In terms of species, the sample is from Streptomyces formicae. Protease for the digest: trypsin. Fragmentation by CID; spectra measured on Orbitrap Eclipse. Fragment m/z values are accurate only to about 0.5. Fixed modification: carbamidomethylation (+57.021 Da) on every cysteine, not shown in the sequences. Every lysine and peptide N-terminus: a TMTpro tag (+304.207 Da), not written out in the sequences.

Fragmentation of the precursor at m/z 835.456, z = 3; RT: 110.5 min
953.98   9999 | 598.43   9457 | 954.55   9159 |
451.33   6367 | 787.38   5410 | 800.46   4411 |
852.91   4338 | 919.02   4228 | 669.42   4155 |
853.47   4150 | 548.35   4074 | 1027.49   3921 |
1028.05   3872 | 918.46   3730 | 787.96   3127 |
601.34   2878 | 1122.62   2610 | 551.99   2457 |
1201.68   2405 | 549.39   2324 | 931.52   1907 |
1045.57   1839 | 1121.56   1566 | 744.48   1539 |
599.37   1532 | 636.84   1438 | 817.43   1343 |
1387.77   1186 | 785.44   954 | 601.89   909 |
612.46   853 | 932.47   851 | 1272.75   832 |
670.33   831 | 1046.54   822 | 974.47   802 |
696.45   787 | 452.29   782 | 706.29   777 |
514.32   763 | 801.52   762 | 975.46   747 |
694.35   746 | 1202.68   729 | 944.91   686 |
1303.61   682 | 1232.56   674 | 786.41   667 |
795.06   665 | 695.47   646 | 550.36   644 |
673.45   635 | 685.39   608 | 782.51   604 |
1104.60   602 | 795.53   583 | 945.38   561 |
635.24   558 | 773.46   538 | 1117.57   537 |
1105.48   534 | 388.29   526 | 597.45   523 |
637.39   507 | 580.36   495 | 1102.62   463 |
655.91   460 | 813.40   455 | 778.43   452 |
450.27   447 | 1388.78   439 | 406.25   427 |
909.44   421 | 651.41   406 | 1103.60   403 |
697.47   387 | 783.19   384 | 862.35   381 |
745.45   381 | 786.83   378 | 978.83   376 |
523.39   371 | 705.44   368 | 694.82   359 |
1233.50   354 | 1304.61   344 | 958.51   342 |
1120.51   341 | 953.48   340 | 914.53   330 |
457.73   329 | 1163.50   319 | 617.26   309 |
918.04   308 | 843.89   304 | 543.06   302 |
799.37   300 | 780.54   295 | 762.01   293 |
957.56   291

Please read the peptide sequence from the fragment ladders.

A neutral mass of 2503.346 Da follows from the precursor at m/z 835.456 with charge 3+.

y-ion ladder, read starting at the C-terminus, from H2O plus a proton (19.018):
y1 451.33: +432.31 = K(+304.21)
y2 598.43: +147.10 = F
y3 669.42: +70.99 = A
y4 800.46: +131.04 = M
y5 931.52: +131.06 = M
y6 1117.57: +186.05 = W
y7 1232.56: +114.99 = D
y8 1303.61: +71.05 = A
Delta mass, final y ion to intact peptide (MH+): 1200.74 = an open gap

With a proton (1.007) as the starting point, the b ladder from the N-terminus reads:
b1 406.25: +405.24 = T with the terminal +304.21
b? 673.45: +267.20 = an open gap
b? 744.48: +71.03 = A
b? 1045.57: +301.09 = a gap, perhaps D + W
b? 1102.62: +57.05 = G
b? 1201.68: +99.06 = V
b? 1272.75: +71.07 = A
b? 1387.77: +115.02 = D

These steps get as far as T(267.20 Da)A(301.09 Da)GVADWMMAFK, leaving the gaps open.

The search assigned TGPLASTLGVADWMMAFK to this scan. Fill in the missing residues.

- GPL: calculated 267.158, observed 267.20
- STL: calculated 301.164, observed 301.09
Peptide mass: 2503.346 Da (calculated).

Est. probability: 99%
Peaks accounted for:
451.33  y1
598.43  y2
669.42  y3
800.46  y4
931.52  y5
1117.57  y6
1232.56  y7
1303.61  y8
406.25  b1
673.45  b4
744.48  b5
1045.57  b8
1102.62  b9
551.99  b9 2+
1201.68  b10
601.34  b10 2+
1272.75  b11
636.84  b11 2+
1387.77  b12
694.35  b12 2+
852.91  b14 2+
918.46  b15 2+
953.98  b16 2+
1027.49  b17 2+
580.36  y2-H2O
651.41  y3-H2O
787.38  b13 2+ or y11 2+
452.29  y1 isotope
599.37  y2 isotope
670.33  y3 isotope
745.45  b5 isotope
801.52  y4 isotope
1046.54  b8 isotope
1103.60  b9 isotope
1202.68  b10 isotope
1233.50  y7 isotope
1304.61  y8 isotope
1388.78  b12 isotope